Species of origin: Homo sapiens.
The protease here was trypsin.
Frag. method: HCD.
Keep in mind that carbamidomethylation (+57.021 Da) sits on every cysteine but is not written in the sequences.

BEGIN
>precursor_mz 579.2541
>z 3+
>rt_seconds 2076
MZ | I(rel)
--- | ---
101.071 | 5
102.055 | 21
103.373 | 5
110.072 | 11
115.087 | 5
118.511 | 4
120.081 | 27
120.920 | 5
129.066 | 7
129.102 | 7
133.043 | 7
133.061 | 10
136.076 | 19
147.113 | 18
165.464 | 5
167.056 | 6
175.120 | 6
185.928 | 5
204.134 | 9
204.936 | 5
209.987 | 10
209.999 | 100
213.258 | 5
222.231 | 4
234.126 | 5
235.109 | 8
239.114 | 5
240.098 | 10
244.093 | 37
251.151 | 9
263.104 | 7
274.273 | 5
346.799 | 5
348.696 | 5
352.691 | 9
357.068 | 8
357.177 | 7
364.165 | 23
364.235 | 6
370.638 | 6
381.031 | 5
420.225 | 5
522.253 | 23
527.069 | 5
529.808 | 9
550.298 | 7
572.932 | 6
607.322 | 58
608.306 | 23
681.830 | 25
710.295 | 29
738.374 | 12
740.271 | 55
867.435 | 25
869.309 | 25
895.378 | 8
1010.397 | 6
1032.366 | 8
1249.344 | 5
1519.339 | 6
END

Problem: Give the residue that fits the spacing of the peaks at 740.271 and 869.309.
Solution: Taking the difference yields 129.038, in agreement with glutamate (E), residue mass 129.043.

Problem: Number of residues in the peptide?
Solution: A total of 15 residues.

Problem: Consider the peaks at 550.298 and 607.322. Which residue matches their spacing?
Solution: Subtraction gives 57.024, which matches the residue mass of glycine (G) (57.021).

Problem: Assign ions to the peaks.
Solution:
147.113: y1
204.134: y2
364.165: y3
740.271: y6
370.638: y6++
869.309: y7
1032.366: y8
251.151: b2
364.235: b3
550.298: b5
607.322: b6
352.691: b7++
867.435: b8
129.102: y1-H2O
244.093: internal GEG
357.177: internal IGEG
102.055: immonium E
110.072: immonium H
133.043: immonium C(cam)
136.076: immonium Y

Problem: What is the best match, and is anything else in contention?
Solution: LHIGEGPYECSECGK
Reliability: 99%
Other possibilities: -

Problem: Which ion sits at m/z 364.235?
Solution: The peak at m/z 364.235 is b3: the first 3 residues (LHI), charge 1+.

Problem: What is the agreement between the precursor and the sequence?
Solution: Theoretical m/z 579.2520; mass error +3.6 ppm.

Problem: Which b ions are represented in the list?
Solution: b2, b3, b5, b6, b7 and b8.

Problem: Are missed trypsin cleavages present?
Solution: None present.